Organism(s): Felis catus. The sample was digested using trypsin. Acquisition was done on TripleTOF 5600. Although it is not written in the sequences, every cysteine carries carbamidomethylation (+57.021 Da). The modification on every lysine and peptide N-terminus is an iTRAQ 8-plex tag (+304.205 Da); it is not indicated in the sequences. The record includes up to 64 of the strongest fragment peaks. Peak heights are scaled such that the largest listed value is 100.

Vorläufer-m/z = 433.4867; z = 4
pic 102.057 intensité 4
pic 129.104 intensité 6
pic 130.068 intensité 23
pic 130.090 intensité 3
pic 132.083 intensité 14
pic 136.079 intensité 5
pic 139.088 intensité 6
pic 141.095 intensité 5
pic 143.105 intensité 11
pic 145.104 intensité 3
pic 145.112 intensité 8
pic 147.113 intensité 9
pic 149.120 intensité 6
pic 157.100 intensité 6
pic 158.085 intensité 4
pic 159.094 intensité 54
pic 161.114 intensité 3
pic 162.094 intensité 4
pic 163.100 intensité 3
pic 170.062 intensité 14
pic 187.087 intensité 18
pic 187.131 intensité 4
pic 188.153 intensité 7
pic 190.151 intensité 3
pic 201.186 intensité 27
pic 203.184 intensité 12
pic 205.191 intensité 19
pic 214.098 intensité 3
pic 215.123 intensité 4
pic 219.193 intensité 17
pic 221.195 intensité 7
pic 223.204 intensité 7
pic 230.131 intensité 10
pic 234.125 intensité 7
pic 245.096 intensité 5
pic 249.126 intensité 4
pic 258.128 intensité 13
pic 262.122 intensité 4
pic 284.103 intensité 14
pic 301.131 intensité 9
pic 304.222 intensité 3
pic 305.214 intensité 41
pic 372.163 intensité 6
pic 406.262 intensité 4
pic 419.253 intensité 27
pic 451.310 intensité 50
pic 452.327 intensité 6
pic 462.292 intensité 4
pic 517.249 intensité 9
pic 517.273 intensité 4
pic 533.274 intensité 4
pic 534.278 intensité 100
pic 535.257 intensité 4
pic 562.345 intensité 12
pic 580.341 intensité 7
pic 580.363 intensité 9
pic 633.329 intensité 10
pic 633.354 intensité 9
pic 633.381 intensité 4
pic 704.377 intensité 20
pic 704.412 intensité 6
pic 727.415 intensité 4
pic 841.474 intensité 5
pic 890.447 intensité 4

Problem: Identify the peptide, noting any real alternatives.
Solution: NDVAWNFEK, probability 0.99

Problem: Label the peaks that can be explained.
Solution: 159.094 is Imm-W, 372.163 is int. AWN, 419.253 is b1+, 451.310 is y1+, 517.249 is b2-NH3+, 534.278 is b2+, 562.345 is y2-H2O+, 580.363 is y2+, 633.354 is b3+, 704.377 is b4+, 727.415 is y3+, 841.474 is y4+, 890.447 is b5+